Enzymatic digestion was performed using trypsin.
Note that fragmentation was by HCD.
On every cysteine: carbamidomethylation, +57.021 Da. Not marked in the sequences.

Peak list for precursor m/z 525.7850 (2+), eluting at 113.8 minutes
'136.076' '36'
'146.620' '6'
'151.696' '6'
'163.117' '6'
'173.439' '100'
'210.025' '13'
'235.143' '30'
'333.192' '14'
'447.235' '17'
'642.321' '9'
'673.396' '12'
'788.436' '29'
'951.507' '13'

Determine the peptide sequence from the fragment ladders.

From precursor m/z 525.7850 and charge 2+, the neutral mass comes to 1049.555 Da.

The y series goes from the C-terminus, and its starting value is water plus a proton (19.018):
y2 333.192: +314.174 = possibly K + W
y3 447.235: +114.043 = N
y5 673.396: +226.161 = maybe L/I + L/I
y6 788.436: +115.040 = D
y7 951.507: +163.071 = Y
What remains between the final y ion and the whole peptide (MH+)? 99.06 = V

Sequence with mass gaps: VYD[gap 226.161]N[gap 314.174].

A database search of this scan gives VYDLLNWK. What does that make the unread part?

LL accounts for the 226.161 gap (calc. 226.168).
WK accounts for the 314.174 gap (calc. 314.174).
Its calculated mass is 1049.555 Da, and the precursor gives 1049.555.

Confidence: 0.99
What each peak is: 136.076 is imm. Y, 235.143 is a_2+, 788.436 is y_6+, 447.235 is y_3+, 333.192 is y_2+, 951.507 is y_7+, 673.396 is y_5+